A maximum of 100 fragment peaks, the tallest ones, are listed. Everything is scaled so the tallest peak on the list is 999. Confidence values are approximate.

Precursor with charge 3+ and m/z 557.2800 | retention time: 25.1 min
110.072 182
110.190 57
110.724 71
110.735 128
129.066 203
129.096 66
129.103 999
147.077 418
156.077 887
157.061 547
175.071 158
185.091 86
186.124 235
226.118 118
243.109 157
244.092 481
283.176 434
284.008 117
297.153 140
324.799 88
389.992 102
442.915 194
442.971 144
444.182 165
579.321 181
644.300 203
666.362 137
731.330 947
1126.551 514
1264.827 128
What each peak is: y7 = 731.33 | y1 = 156.08 | b2-H2O = 157.06 | y11 = 1126.55 | b3-H2O = 244.09 | int PGK = 283.18 | a2 = 147.08 | int GK = 186.12 | y6 = 644.30 | immonium H = 110.07 | int PGKPQA = 579.32 | y4 = 444.18 | b2 = 175.07 | y2 = 243.11 | int PQA = 297.15 | int PQ = 226.12 | int SP = 185.09
Possible identities:
1. SSSPGKPQAVSSLNSSH (fairly high)
Modified residues: none | Monoisotopic mass: 1668.8067 Da | Error: +6.8 ppm | Share of listed intensity explained: 71% | Bonds covered: 7 of 16 | Species: Homo sapiens

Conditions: The biological material was derived from Homo sapiens. Peptide fragmentation: HCD.